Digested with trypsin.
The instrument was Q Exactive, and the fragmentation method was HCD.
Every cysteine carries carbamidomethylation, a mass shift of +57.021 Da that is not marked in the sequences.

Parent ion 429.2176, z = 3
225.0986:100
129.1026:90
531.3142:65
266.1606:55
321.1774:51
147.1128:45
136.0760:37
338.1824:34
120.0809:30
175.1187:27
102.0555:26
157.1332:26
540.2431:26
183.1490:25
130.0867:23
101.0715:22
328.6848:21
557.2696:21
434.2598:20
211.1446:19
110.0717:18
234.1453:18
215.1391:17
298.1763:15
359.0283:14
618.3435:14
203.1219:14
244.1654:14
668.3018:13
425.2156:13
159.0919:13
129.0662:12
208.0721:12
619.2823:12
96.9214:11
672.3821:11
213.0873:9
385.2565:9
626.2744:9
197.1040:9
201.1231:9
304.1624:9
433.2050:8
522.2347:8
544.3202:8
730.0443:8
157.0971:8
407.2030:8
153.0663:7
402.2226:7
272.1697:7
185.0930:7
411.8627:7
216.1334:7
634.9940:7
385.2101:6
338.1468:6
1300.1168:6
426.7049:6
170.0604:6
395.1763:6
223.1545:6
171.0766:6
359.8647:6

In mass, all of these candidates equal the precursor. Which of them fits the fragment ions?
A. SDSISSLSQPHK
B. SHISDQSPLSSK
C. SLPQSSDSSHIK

Option B, SHISDQSPLSSK. Matching b and y ions: 1 for A, 12 for B and 3 for C.

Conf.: confident
Peaks accounted for: 101.07 -> immonium Q, 110.07 -> immonium H, 129.10 -> y(1)-H2O+, 130.09 -> y(1)-NH3+, 147.11 -> y(1)+, 157.10 -> internal SP-CO, 183.15 -> internal PL-CO, 185.09 -> internal SP, 197.10 -> a(2)+, 201.12 -> internal IS, 211.14 -> internal PL, 216.13 -> y(2)-H2O+, 225.10 -> b(2)+, 234.15 -> y(2)+, 266.16 -> y(5)++, 298.18 -> internal SPL, 321.18 -> y(3)+, 338.18 -> b(3)+, 385.21 -> internal SPLS, 407.20 -> b(4)-H2O+, 425.22 -> b(4)+, 434.26 -> y(4)+, 522.23 -> b(5)-H2O+, 531.31 -> y(5)+, 540.24 -> b(5)+, 618.34 -> y(6)+, 668.30 -> b(6)+